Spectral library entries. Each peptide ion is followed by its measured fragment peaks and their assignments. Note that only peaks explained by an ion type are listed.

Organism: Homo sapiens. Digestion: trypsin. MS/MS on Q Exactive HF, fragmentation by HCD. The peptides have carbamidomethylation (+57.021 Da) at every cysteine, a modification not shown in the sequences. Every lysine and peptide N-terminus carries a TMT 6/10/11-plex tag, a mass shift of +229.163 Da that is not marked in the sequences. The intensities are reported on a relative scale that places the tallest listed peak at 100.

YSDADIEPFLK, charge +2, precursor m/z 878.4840
120.081 <18> "Imm-F", 136.076 <16> "Imm-Y", 199.108 <7> "int. EP-CO"
217.134 <5> "int. PF-CO", 227.103 <4> "int. EP", 230.170 <100> "tag ion"
245.128 <9> "int. PF", 365.239 <11> "a1+", 376.276 <47> "y1+"
389.131 <4> "int. SDAD", 393.234 <17> "b1+", 480.265 <8> "b2+"
489.360 <19> "y2+", 595.293 <43> "b3+", 636.428 <6> "y3+"
666.329 <8> "b4+", 733.481 <52> "y4+", 781.357 <89> "b5+"
844.513 <5> "y5-H2O+", 862.522 <6> "y5+", 894.441 <15> "b6+"
975.610 <7> "y6+", 995.490 <7> "a7+", 1023.484 <26> "b7+"
1161.673 <5> "y8+"
Assignment confidence: 0.99

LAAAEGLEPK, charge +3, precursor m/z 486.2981
143.118 <11> "int. GL-CO", 171.113 <2> "int. GL", 201.087 <6> "int. AE"
215.139 <2> "int. LE-CO", 230.170 <50> "tag ion", 237.168 <22> "y2++"
243.134 <2> "int. LE", 315.259 <8> "a1+", 343.254 <20> "b1+"
376.276 <61> "y1+", 386.296 <4> "a2+", 414.291 <33> "b2+"
457.333 <6> "a3+", 473.328 <100> "y2+", 528.371 <7> "a4+"
556.366 <50> "b4+", 584.361 <10> "y3-H2O+", 602.371 <4> "y3+"
657.414 <7> "a5+", 685.408 <31> "b5+", 724.419 <3> "b6-H2O+"
742.429 <72> "b6+", 827.519 <5> "a7+", 855.512 <4> "b7+"
Assignment confidence: 0.99

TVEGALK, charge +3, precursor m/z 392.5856
230.170 <36> "tag ion", 303.223 <9> "a1+", 331.218 <34> "b1+"
376.276 <100> "y1+", 402.292 <11> "a2+", 412.276 <4> "b2-H2O+"
430.286 <33> "b2+", 489.360 <33> "y2+", 531.334 <7> "a3+"
559.329 <31> "b3+", 598.340 <4> "b4-H2O+", 616.351 <57> "b4+"
617.419 <4> "y4+", 659.393 <14> "a5+", 687.388 <11> "b5+"
Assignment confidence: 0.99

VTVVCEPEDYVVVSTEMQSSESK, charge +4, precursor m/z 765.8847
133.043 <16> "Imm-C(cam)", 136.076 <42> "Imm-Y", 171.149 <10> "int. VV-CO"
199.108 <11> "int. EP-CO", 199.144 <12> "int. VV", 227.103 <23> "int. EP"
230.170 <36> "tag ion", 231.098 <9> "int. TE", 260.106 <10> "int. VC"
290.080 <14> "int. CE", 329.238 <17> "b1+", 342.129 <100> "int. PED"
376.276 <35> "y1+", 430.286 <35> "b2+", 463.307 <79> "y2+"
501.360 <12> "a3+", 505.193 <17> "int. PEDY", 511.344 <10> "b3-H2O+"
529.355 <81> "b3+", 592.351 <28> "y3+", 604.261 <14> "int. PEDYV"
628.423 <88> "b4+", 679.382 <40> "y4+", 703.329 <9> "int. PEDYVV"
760.459 <11> "a5+", 788.454 <39> "b5+", 877.445 <11> "y6-NH3+"
889.501 <16> "a6+", 894.473 <15> "y6+", 917.496 <95> "b6+"
1025.514 <12> "y7+", 1258.618 <20> "b9+"
Assignment confidence: 0.99

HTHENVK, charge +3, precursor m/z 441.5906
110.072 <100> "Imm-H", 230.170 <81> "tag ion", 303.171 <12> "b3++"
358.265 <28> "y1-H2O+", 367.229 <42> "b1+", 376.276 <53> "y1+"
450.266 <18> "b2-H2O+", 468.277 <22> "b2+", 475.344 <23> "y2+"
589.386 <17> "y3+"
Assignment confidence: 0.99